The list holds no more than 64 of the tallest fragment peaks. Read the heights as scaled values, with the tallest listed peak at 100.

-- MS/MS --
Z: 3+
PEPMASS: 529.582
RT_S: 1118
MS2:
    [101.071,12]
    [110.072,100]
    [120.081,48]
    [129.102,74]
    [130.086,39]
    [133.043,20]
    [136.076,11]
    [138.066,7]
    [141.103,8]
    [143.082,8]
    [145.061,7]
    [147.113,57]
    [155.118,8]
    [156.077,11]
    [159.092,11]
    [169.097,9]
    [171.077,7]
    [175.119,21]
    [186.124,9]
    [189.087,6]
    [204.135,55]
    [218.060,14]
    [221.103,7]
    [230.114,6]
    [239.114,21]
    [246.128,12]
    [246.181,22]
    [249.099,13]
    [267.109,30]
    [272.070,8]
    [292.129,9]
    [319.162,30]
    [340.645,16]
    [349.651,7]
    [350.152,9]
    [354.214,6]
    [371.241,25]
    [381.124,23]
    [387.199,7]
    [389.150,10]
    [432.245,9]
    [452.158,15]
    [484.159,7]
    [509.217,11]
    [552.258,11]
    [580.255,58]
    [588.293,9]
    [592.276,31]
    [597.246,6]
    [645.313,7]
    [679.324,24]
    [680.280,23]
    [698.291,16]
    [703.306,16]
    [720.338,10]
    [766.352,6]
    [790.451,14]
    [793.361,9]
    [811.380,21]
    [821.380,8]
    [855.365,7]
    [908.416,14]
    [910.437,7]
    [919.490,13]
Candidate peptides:
- KC(cam)GYAVSTQC(cam)IDGK (confidence 99%)
Elemental formula: C65H107N19O23S2
Theoretical neutral mass: 1585.7229 Da
Share of listed intensity explained: 49%
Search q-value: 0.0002
Measured neutral mass: 1585.724 Da
Order not shown by the fragments: K1-Y4
Marked peaks: 147.113 -> y1 +K, 204.135 -> y2 +G, 319.162 -> y3 +D, 432.245 -> y4 +I, 592.276 -> y5 +C(cam), 720.338 -> y6 +Q, 821.380 -> y7 +T, 908.416 -> y8 +S, 509.217 -> b4, 580.255 -> b5 +A, 679.324 -> b6 +V, 766.352 -> b7 +S, 129.102 -> y1-H2O, 130.086 -> y1-NH3, 186.124 -> y2-H2O, 703.306 -> y6-NH3, 552.258 -> a5, 292.129 -> GYA internal, 381.124 -> C(cam)GY internal, 389.150 -> C(cam)ID internal, 452.158 -> C(cam)GYA internal, 101.071 -> immonium Q, 133.043 -> immonium C(cam), 136.076 -> immonium Y
Probable co-eluting peptide: HEGC(cam)LTLVK, 2+, precursor 528.78. Ions: 246.181 -> y2, 267.109 -> b2, 484.159 -> b4, 597.246 -> b5, 698.291 -> b6, 790.451 -> y7, 811.380 -> b7, 919.490 -> y8

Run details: The origin of the sample is Salmo salar. Serum diluted in Tris/SDS buffer, reduced with DTT, FASP clean-up, iodoacetamide alkylation, trypsin digestion, C18 StageTip desalting; 60 min C18 nanoLC gradient, Q Exactive data-dependent top-12 HCD, label-free. Sample conditions: material: blood serum. Cleaved with trypsin. Note that the data were acquired on Q Exactive with HCD fragmentation.